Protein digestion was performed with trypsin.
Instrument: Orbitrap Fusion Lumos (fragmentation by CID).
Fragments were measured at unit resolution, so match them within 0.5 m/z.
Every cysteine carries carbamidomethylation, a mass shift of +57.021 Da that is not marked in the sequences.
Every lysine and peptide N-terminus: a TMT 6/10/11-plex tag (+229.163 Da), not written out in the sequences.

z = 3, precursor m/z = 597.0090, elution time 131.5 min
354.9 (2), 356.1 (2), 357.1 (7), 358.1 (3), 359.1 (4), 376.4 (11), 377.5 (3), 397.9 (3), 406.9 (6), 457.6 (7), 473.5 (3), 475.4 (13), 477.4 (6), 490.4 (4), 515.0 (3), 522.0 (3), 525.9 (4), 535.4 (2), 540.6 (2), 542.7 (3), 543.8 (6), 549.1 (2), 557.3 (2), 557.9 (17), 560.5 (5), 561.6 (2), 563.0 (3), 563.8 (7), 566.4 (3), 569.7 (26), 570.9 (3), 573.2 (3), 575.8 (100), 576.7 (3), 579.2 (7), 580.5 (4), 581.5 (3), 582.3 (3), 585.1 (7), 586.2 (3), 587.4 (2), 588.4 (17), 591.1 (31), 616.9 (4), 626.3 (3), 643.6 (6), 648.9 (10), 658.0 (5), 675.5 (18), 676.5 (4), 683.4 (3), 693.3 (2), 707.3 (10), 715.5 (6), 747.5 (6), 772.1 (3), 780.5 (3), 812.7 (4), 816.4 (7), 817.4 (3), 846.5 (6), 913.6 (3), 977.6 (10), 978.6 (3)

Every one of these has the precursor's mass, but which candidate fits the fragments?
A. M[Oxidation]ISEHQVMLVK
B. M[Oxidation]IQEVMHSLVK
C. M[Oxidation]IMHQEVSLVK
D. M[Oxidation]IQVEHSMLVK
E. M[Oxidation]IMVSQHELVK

Choice B (M[Oxidation]IQEVMHSLVK).

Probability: 0.99
What each peak is: 376.4: y1 | 377.5: y1 isotope | 475.4: y2 | 490.4: b2 | 557.9: b7++ | 588.4: y3 | 591.1: precursor-H2O+++ | 648.9: b9-H2O++ | 675.5: y4 | 676.5: y4 isotope | 707.3: y10++ or b10++ | 747.5: b4 | 812.7: y5 | 846.5: b5 | 977.6: b6 | 978.6: b6 isotope